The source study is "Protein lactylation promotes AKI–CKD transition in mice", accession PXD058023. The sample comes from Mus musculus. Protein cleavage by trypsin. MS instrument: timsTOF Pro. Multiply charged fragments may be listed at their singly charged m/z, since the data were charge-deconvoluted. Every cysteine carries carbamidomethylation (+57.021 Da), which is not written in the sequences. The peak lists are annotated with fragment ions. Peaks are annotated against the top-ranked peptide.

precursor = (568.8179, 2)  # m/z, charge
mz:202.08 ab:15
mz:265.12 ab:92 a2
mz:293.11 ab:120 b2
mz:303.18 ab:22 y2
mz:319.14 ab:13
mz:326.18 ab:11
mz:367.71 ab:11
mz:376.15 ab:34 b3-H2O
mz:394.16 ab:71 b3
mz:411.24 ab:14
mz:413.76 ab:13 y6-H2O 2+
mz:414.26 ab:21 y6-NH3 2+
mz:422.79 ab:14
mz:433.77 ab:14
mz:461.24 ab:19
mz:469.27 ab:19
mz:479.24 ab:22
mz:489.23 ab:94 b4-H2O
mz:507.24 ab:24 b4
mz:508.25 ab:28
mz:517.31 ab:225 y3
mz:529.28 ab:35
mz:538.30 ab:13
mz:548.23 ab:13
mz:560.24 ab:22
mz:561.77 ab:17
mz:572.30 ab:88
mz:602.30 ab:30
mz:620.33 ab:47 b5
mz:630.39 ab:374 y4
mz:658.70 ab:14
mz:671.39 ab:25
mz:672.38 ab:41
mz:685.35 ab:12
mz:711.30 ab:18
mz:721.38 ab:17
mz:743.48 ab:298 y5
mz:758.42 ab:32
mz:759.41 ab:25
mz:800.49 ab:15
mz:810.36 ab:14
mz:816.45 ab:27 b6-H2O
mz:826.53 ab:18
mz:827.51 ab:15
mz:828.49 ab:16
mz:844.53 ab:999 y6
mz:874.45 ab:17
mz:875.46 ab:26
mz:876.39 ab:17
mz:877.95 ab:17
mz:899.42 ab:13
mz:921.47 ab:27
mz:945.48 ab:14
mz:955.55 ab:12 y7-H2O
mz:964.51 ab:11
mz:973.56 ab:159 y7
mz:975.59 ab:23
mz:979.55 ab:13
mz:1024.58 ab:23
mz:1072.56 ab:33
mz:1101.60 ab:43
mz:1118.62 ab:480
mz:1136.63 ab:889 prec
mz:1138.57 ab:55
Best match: YETLLK[hydroxyisobutyryl]QR 90%
Modifications: hydroxyisobutyrylation on K6
Elemental formula: C51H85N13O16
Theoretical neutral mass: 1135.6237 Da
Precursor error: -2.2 ppm
Share of listed intensity explained: 71%
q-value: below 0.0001
Measured neutral mass: 1135.621 Da
Order not shown by the fragments: Q7-R8